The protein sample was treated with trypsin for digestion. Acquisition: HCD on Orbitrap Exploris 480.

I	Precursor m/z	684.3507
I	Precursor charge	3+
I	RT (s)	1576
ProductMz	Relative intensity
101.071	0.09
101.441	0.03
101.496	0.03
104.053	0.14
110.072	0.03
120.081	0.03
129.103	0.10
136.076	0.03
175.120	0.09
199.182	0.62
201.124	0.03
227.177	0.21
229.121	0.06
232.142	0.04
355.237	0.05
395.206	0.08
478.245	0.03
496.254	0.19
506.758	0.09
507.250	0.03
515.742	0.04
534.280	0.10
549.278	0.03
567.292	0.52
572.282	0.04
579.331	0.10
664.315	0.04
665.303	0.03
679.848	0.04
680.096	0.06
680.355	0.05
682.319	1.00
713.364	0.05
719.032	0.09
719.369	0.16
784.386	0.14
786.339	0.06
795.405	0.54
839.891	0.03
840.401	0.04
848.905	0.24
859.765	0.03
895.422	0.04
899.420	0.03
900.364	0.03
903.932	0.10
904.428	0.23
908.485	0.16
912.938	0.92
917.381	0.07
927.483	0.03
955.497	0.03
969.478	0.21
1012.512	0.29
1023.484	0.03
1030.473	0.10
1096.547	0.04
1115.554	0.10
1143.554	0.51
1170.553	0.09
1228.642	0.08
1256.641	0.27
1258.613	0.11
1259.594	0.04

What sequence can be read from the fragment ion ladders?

Precursor m/z 684.3507 at 3+ works out to 2050.030 Da neutral mass.

y ladder as read from the C-terminus, with water plus a proton (19.018) as the base:
y1 175.120: +156.102 = R
y2 232.142: +57.022 = G
y3 395.206: +163.064 = Y
y4 496.254: +101.048 = T
y5 567.292: +71.038 = A
y6 682.319: +115.027 = D
y7 795.405: +113.086 = L/I
y8 908.485: +113.080 = L/I
y10 1096.547: +188.062 = a gap consistent with G + M, or S + T
The last y ion falls 954.49 short of MH+, which corresponds to a stretch of undetermined residues

b fragments, read from the N-terminus, starting with one proton (1.007):
b2 227.177: +226.170 = possibly L/I + L/I
b3 355.237: +128.060 = Q
b? 955.497: +600.260 = a stretch of undetermined residues
b? 1012.512: +57.015 = G
b? 1143.554: +131.042 = M
b? 1256.641: +113.087 = L/I

Sequence with mass gaps: <gap 226.170>Q<gap 600.260>GMLLDATYGR. Read L as L or I.

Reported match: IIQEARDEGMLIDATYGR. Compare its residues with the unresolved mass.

226.170 Da is II, whose residues add up to 226.168.
600.260 Da is EARDE, whose residues add up to 600.250.
The peptide's calculated mass is 2050.015 Da.

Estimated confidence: almost certain
Ions assigned:
- 175.120: y1 +R
- 232.142: y2 +G
- 395.206: y3 +Y
- 496.254: y4 +T
- 567.292: y5 +A
- 682.319: y6 +D
- 795.405: y7 +I
- 908.485: y8 +L
- 1096.547: y10 +GM
- 784.386: y14²⁺
- 848.905: y15²⁺ +E
- 912.938: y16²⁺ +Q
- 969.478: y17²⁺ +I
- 227.177: b2 +II
- 355.237: b3 +Q
- 955.497: b8
- 478.245: b8²⁺
- 1012.512: b9 +G
- 506.758: b9²⁺
- 1143.554: b10 +M
- 572.282: b10²⁺
- 1256.641: b11 +L
- 549.278: y5-H2O
- 664.315: y6-H2O
- 840.401: y15-NH3²⁺
- 903.932: y16-H2O²⁺
- 904.428: y16-NH3²⁺
- 199.182: a2
- 1115.554: a10
- 1228.642: a11
- 201.124: int ID-CO
- 229.121: int ID
- 101.071: imm Q
- 104.053: imm M
- 136.076: imm Y